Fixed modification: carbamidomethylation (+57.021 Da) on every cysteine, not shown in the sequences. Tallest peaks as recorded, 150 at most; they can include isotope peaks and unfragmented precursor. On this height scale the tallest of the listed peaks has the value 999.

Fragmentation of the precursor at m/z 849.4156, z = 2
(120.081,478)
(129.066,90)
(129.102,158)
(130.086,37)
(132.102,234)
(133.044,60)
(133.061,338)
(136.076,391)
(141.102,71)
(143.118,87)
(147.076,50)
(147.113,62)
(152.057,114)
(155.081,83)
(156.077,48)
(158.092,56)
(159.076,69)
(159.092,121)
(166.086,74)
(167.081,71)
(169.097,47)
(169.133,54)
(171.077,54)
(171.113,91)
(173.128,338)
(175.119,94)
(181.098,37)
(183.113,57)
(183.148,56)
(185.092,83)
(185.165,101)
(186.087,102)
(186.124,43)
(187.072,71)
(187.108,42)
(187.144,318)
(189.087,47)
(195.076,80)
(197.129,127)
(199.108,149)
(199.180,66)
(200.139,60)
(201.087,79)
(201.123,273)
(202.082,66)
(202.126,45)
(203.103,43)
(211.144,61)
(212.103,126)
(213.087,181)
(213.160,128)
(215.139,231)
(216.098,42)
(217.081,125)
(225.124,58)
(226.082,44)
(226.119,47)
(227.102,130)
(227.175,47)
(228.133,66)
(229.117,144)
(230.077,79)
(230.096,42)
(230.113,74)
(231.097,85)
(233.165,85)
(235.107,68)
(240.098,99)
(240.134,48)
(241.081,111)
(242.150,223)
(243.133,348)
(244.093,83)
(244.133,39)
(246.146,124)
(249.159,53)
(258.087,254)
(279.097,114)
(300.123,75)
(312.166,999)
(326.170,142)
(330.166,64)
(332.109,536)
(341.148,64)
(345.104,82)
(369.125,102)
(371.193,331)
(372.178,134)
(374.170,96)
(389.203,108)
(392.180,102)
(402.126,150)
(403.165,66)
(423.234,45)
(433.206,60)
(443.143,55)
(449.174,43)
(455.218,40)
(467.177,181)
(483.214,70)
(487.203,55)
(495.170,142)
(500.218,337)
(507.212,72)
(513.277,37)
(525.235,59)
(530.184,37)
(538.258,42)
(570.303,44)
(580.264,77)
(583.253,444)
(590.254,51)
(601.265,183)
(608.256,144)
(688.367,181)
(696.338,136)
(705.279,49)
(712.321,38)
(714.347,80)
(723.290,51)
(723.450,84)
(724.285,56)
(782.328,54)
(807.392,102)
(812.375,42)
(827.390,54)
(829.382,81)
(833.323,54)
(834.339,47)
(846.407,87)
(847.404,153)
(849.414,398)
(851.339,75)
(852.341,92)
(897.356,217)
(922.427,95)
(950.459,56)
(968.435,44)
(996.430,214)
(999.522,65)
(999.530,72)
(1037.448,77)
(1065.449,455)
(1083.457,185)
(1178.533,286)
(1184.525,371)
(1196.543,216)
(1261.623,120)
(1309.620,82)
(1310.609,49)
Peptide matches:
1) VSVHDEDDVSLIQEL, 0.90
Mods: none
Calculated mass: 1696.8156 Da
Error: +0.6 ppm
Matched intensity: 19%
Source protein: Carboxypeptidase B (Cpb1, B2RS76)
Residues: 28-42
Cleavage: one end was not made by the enzyme
Peak assignments:
y1	132.10
y3	389.20
b2	187.11
b4	423.23
b5	538.26
b7	782.33
b8	897.36
b9	996.43
b10	1083.46
b11	1196.54
b12	1309.62
y2-18	243.13
y3-18	371.19
y3-17	372.18
b2-18	169.10
b10-18	1065.45
b11-18	1178.53
a9	968.44
parent^2	849.41

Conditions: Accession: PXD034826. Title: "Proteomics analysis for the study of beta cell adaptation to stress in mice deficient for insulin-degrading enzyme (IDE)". The specimen is from Mus musculus. The sample: strain: NOD; material: pancreatic islets. The protein sample was treated with trypsin for digestion. Mass spectrometer used: timsTOF. Multiply charged fragments may be listed at their singly charged m/z, since the data were charge-deconvoluted.